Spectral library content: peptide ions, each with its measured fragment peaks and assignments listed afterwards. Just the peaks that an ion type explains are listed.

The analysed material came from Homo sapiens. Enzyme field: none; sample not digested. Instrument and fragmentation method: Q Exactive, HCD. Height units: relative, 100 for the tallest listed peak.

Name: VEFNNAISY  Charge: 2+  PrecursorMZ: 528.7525
1) [120.08,38] imm(F)
2) [136.08,36] imm(Y)
3) [182.08,96] y1
4) [201.12,19] a2
5) [229.12,14] b2
6) [251.10,9] y2-H2O
7) [269.11,100] y2
8) [300.13,10] int NNA
9) [376.16,6] int FNN
10) [447.20,11] int FNNA
11) [490.23,4] b4
12) [587.25,6] b5-NH3
13) [604.27,14] b5
14) [647.32,6] a6
15) [658.28,9] b6-NH3
16) [675.31,18] b6
Probability: 0.99

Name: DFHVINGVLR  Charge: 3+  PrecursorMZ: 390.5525
1) [144.60,4] y2(2+)
2) [158.09,4] y1-NH3
3) [175.12,29] y1
4) [209.14,4] int HV-CO
5) [235.11,11] a2
6) [237.14,7] int HV
7) [271.18,9] y2-NH3
8) [285.13,7] int FH
9) [288.20,100] y2
10) [372.16,4] a3
11) [382.15,7] b3-H2O
12) [387.27,10] y3
13) [400.16,51] b3
14) [444.29,35] y4
15) [471.23,4] a4
16) [499.23,32] b4
17) [541.31,14] y5-NH3
18) [558.34,21] y5
19) [612.31,11] b5
20) [783.38,8] b7
Probability: 0.99

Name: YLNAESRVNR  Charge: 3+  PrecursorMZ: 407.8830
1) [136.08,100] imm(Y)
2) [158.09,5] y1-NH3
3) [175.12,10] y1
4) [186.09,4] int NA
5) [217.08,1] int ES
6) [228.13,2] int LN
7) [249.16,31] a2
8) [272.13,1] y2-NH3
9) [277.15,4] b2
10) [316.19,14] y5(2+)
11) [380.71,3] y6(2+)
12) [388.23,2] y3
13) [391.20,1] b3
14) [416.22,12] y7(2+)
15) [464.24,3] y8-H2O(2+)
16) [464.73,16] y8-NH3(2+)
17) [473.25,100] y8(2+)
18) [520.78,1] y9-H2O(2+)
19) [521.27,5] y9-NH3(2+)
20) [529.79,58] y9(2+)
21) [614.34,5] y5-NH3
22) [743.38,7] y6-NH3
23) [814.42,3] y7-NH3
Probability: 0.99

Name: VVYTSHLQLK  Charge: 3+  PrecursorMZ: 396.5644
1) [129.10,50] y1-H2O
2) [130.09,18] y1-NH3
3) [136.08,100] imm(Y)
4) [147.11,25] y1
5) [171.15,84] a2
6) [199.14,18] b2
7) [225.10,5] int SH
8) [235.14,22] int VY-CO
9) [237.12,25] int YT-CO
10) [242.15,5] int LQ
11) [242.19,4] y2-H2O
12) [247.11,5] int YT-H2O
13) [260.20,13] y2
14) [263.14,8] int VY
15) [265.12,10] int YT
16) [319.70,13] y5(2+)
17) [326.15,5] int TSH
18) [338.18,5] int SHL
19) [354.21,5] y6-H2O(2+)
20) [363.22,14] y6(2+)
21) [370.25,4] y3-H2O
22) [371.23,5] y3-NH3
23) [388.26,8] y3
24) [404.74,4] y7-H2O(2+)
25) [413.74,20] y7(2+)
26) [439.23,4] int TSHL
27) [466.24,8] int SHLQ
28) [486.27,5] y8-H2O(2+)
29) [495.27,33] y8(2+)
30) [501.34,18] y4
31) [544.81,4] y9(2+)
32) [638.40,14] y5
33) [725.43,39] y6
34) [826.48,38] y7
35) [989.54,6] y8
Probability: 0.99

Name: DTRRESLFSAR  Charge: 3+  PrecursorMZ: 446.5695
1) [158.09,5] y1-NH3
2) [175.12,11] y1
3) [240.63,3] y4(2+)
4) [246.16,3] y2
5) [265.15,3] b4(2+)
6) [329.67,3] b5(2+)
7) [333.19,13] y3
8) [408.23,100] y10(3+)
9) [440.57,9] parent-H2O(3+)
10) [440.90,11] parent-NH3(3+)
11) [480.26,20] y4
12) [503.26,3] b8(2+)
13) [546.77,6] b9(2+)
14) [552.80,3] y9-NH3(2+)
15) [582.29,4] b10(2+)
16) [593.34,3] y5
17) [680.37,5] y6
18) [728.33,6] b6-NH3
19) [841.42,4] b7-NH3
Probability: 0.99